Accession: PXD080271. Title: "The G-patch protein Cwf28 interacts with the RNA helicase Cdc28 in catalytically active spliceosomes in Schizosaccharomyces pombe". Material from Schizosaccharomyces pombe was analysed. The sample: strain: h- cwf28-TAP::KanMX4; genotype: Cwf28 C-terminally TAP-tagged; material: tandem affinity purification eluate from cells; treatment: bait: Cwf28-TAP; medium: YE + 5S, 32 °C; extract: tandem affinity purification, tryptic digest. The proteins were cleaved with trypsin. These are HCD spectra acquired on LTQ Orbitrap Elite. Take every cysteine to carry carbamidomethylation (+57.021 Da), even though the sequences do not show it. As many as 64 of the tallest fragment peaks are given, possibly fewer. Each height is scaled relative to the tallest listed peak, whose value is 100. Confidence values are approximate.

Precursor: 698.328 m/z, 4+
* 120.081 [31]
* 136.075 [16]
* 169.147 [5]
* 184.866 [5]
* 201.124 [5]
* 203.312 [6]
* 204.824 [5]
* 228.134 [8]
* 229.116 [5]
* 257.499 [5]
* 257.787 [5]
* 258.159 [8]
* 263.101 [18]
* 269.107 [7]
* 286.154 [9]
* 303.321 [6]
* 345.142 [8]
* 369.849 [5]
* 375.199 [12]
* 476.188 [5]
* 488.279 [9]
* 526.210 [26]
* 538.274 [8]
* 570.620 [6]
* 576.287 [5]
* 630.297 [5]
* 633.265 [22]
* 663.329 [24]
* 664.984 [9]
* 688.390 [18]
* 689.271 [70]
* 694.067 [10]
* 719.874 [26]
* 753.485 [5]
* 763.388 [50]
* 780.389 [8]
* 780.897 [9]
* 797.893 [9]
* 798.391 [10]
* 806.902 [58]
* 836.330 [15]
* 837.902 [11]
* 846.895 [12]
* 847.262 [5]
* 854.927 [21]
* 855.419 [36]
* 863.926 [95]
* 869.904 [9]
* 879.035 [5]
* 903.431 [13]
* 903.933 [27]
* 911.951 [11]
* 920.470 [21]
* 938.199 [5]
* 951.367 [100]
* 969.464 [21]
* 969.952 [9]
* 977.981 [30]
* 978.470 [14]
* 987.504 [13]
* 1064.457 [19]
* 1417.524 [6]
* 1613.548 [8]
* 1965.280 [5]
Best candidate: HMEQYFDINSSLNSHNGQSLLAER
Conf.: very high
Modifications: none
Chemical formula: C118H180N36O41S
Bonds covered: 14 of 23
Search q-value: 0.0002
Measured neutral mass: 2789.283 Da
Order not fixed by the main ion series: H1-M2, N13-Q18, S19-L20, A22-R24
Explained peaks: 120.081: Imm-F, 136.075: Imm-Y, 201.124: internal SL, 228.134: internal IN, 229.116: internal DI, 263.101: internal FD, 269.107: b2, 286.154: y2-18, 345.142: b5^2+, 375.199: y3, 476.188: b7^2+, 488.279: y4, 526.210: b4, 538.274: y15^3+, 576.287: y16^3+, 633.265: b10^2+, 663.329: y12^2+, 688.390: y6, 689.271: b5, 694.067: prec-17^4+, 719.874: y13^2+, 763.388: y14^2+, 797.893: y15-18^2+, 798.391: y21^3+, 806.902: y15^2+, 836.330: b6, 854.927: y16-18^2+, 855.419: y16-17^2+, 863.926: y16^2+, 911.951: y17-17^2+, 920.470: y17^2+, 951.367: b7, 969.464: y18-17^2+, 977.981: y18^2+, 1064.457: b8